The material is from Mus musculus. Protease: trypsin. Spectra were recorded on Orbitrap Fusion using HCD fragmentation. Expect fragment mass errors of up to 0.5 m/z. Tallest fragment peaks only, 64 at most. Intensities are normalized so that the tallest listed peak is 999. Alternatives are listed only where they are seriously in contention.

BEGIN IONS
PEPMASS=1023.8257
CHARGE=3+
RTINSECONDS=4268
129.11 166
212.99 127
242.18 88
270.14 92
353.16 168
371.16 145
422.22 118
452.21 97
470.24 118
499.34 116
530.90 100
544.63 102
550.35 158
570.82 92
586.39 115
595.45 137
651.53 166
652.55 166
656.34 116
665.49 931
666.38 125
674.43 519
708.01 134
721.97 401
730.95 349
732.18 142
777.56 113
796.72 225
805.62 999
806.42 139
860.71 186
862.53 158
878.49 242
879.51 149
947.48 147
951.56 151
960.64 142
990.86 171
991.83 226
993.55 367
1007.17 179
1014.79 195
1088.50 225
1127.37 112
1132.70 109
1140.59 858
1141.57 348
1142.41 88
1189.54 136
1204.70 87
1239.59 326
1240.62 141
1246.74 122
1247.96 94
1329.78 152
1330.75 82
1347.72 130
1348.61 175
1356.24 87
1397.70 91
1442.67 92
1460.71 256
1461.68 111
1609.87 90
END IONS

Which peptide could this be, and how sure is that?
KGDVVHCWYTGTLPDGTVFDTNIQTSSK
Estimated confidence: 0.99

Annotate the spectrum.
y1-H2O (129.11), y4 (422.22), b5 (499.34), y5 (550.35), y10(2+) (570.82), b10(2+) (595.45), b12-H2O(2+) (665.49), b12(2+) (674.43), b13(2+) (730.95), y7 (777.56), y15(2+) (805.62), y8 (878.49), y8 13C (879.51), y19(2+) (991.83), y9 (993.55), b9 (1088.50), y10 (1140.59), y10 13C (1141.57), b10 (1189.54), y11 (1239.59), y11 13C (1240.62), b11 (1246.74), b12 (1347.72), y13 (1397.70), y26(2+) or b13-H2O (1442.67), b13 (1460.71), b13 13C (1461.68), y15 (1609.87)

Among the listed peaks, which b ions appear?
b5, b9, b10, b11, b12 and b13.

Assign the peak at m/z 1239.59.
m/z 1239.59 = y11; the last 11 residues (VFDTNIQTSSK), charge 1+.